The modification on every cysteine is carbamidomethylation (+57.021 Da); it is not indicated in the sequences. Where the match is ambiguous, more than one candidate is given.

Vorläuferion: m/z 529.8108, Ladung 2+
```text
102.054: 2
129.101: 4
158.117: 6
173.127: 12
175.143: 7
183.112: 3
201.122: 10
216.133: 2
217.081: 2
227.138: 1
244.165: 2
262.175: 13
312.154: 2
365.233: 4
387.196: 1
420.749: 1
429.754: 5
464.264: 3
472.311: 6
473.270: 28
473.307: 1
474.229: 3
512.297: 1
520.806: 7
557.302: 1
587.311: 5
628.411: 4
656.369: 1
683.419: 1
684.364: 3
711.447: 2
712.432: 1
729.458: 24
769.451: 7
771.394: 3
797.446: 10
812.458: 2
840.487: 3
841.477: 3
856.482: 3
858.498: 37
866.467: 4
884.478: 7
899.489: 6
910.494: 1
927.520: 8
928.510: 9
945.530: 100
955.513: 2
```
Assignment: no peptide assigned

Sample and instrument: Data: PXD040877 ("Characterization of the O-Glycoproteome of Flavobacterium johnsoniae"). Sample source (organism): Flavobacterium johnsoniae UW101. Experimental condition: strain: UW101; material: soluble fraction; extract: SDS-PAGE gel bands, trypsin digest. The proteins had been digested by trypsin. Note that the instrument was Orbitrap Fusion Lumos.